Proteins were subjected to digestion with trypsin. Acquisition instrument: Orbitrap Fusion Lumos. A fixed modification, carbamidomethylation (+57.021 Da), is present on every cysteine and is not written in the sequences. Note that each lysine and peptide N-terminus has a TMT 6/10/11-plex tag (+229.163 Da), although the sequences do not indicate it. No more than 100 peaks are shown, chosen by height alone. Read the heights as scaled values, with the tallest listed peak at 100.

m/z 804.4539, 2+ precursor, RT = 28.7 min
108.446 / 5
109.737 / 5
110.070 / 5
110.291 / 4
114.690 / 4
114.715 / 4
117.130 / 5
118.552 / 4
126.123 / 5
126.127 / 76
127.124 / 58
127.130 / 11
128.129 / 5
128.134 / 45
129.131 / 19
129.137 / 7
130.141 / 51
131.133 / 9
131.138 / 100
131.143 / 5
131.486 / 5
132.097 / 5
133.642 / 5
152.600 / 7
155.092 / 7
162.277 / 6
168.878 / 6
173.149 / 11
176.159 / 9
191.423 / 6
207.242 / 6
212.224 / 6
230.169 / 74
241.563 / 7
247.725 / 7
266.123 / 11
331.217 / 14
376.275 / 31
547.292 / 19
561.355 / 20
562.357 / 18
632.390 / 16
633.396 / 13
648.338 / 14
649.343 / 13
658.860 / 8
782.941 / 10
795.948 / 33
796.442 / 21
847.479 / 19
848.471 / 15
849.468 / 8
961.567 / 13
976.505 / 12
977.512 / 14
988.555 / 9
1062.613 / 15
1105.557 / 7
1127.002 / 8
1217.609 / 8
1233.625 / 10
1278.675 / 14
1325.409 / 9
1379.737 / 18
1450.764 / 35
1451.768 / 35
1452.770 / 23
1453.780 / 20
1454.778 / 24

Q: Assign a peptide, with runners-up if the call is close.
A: TSETLSQAGQK, 0.99

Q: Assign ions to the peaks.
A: reporter ion 131.138, reporter ion 126.127, cleaved tag 230.169, reporter ion 127.124, reporter ion 130.141, reporter ion 128.134, y(1) 376.275, y(3) 561.355, y(6) 847.479, b(3) 547.292, reporter ion 129.131, y(4) 632.390, b(1) 331.217, b(7) iso1 977.512, b(4) 648.338, y(4) iso1 633.396, b(7) 976.505, reporter ion 127.130, reporter ion 131.133, reporter ion 129.137, reporter ion 131.143, reporter ion 126.123, reporter ion 128.129

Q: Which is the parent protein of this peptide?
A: Tumor protein D52 (TPD52, A0ABI7W8N9), residues 231 to 241.

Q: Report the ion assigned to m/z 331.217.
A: Identity of m/z 331.217: b(1) - the first residue (T), charge 1+.